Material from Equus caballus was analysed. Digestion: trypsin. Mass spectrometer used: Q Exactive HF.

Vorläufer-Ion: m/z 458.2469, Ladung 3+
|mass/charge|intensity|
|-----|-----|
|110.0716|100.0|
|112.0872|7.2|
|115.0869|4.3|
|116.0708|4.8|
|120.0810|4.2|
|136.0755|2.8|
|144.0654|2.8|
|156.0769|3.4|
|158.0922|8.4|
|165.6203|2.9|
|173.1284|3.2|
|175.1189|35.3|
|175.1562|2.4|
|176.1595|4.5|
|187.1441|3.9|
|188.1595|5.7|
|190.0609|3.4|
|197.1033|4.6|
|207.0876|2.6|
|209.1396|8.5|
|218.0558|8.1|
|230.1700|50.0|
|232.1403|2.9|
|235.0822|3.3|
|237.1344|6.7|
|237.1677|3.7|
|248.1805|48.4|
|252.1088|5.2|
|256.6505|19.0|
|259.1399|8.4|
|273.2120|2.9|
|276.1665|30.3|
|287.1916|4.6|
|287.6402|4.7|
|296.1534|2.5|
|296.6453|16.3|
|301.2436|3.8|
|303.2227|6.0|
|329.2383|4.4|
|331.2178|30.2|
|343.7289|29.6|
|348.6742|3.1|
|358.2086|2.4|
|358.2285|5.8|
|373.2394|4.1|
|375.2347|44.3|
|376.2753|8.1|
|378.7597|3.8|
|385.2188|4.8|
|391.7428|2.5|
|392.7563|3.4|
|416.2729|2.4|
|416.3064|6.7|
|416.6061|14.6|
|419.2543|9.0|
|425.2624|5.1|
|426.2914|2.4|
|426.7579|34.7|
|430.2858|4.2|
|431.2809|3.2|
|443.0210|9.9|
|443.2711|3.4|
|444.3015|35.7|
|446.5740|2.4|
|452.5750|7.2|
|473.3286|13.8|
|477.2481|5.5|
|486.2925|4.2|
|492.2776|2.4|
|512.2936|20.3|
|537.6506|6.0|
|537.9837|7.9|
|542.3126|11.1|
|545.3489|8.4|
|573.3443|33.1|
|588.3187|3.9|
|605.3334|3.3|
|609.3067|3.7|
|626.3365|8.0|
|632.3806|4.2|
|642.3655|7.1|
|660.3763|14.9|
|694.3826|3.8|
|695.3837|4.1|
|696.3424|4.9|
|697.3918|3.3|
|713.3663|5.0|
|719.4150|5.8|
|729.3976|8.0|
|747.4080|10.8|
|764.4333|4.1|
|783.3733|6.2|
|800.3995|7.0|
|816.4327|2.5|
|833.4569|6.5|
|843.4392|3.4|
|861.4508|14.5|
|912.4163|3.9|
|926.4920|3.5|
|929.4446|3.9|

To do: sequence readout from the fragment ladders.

The precursor's neutral mass is 1371.719 Da, given m/z 458.2469 and charge 3+.

Start at 19.018 (water plus a proton) and follow the y series from the C-terminus:
y1 175.1189: +156.1011 = R
y2 276.1665: +101.0476 = T
y3 375.2347: +99.0682 = V
y4 512.2936: +137.0589 = H
y5 626.3365: +114.0429 = N
y6 713.3663: +87.0298 = S
y7 800.3995: +87.0332 = S
y8 929.4446: +129.0451 = E
MH+ - last y ion: 443.28 = a gap that fits L/I + T, after taking off the terminal +229.16 (order open)

For the b series, read from the N-terminus and start from a proton (1.007):
b1 331.2178: +330.2105 = T with the terminal +229.16
b2 444.3015: +113.0837 = L/I
b3 573.3443: +129.0428 = E
b4 660.3763: +87.0320 = S
b5 747.4080: +87.0317 = S
b6 861.4508: +114.0428 = N

Match: [TMT6plex]-TLESSNHVTR, calculated mass 1371.731 Da. Note that the steps do not separate L from I.

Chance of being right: 99%
What each peak is: y1 = 175.1189; y2 = 276.1665; y3 = 375.2347; y4 = 512.2936; y4^2 = 256.6505; y5 = 626.3365; y6 = 713.3663; y7 = 800.3995; y8 = 929.4446; b1 = 331.2178; b2 = 444.3015; b3 = 573.3443; b4 = 660.3763; b5 = 747.4080; b6 = 861.4508; y1-NH3 = 158.0922; y2-NH3 = 259.1399; y3-NH3 = 358.2086; y5-NH3 = 609.3067; y6-NH3 = 696.3424; y6-NH3^2 = 348.6742; y7-NH3 = 783.3733; y8-NH3 = 912.4163; b2-H2O = 426.2914; b4-H2O = 642.3655; b5-H2O = 729.3976; b6-H2O = 843.4392; a1 = 303.2227; a2 = 416.3064; a3 = 545.3489; a4 = 632.3806; a5 = 719.4150; a6 = 833.4569; prec-NH3^3 = 452.5750; internal HV-CO = 209.1396; internal HV = 237.1344; internal NH = 252.1088; imm. H = 110.0716; imm. R-NH3 = 112.0872; cleaved tag = 230.1700